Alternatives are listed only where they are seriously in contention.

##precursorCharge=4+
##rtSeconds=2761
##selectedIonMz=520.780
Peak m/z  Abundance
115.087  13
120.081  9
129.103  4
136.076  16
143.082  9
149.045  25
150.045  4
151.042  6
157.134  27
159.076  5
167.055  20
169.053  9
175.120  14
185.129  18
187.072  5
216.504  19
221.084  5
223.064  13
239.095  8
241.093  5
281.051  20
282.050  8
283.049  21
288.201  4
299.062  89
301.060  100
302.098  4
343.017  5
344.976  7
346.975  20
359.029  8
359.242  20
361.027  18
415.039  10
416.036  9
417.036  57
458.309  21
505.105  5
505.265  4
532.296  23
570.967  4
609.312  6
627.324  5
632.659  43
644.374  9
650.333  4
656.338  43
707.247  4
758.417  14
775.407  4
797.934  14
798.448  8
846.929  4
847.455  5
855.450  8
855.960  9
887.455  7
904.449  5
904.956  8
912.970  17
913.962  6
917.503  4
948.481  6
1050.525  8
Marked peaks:
175.120,y1
288.201,y2
359.242,y3
458.309,y4
644.374,y5
758.417,y6
887.455,y7
1050.525,y8
797.934,y12^2
532.296,y12^3
855.450,y13^2
912.970,y14^2
948.481,y15^2
632.659,y15^3
656.338,y16^3
185.129,b2
846.929,y13-NH3^2
904.449,y14-NH3^2
157.134,a2
302.098,internal-ADD
120.081,imm. F
136.076,imm. Y
904.956,y14-NH3^2 iso1
Candidate: LAADDFRLKYENE[+57.0215]VALR
Certainty: 0.90
Lower-ranked matches: none found
Mods: carbamidomethylation on E13; Chemical formula: C92H146N26O29; Source protein: Keratin, type I cytoskeletal 10 (KRT10, P13645); Taxon: Homo sapiens; Order not shown by the fragments: F6-K9

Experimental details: Organism(s): Homo sapiens. enzyme=trypsin. Instrument: Q Exactive, HCD.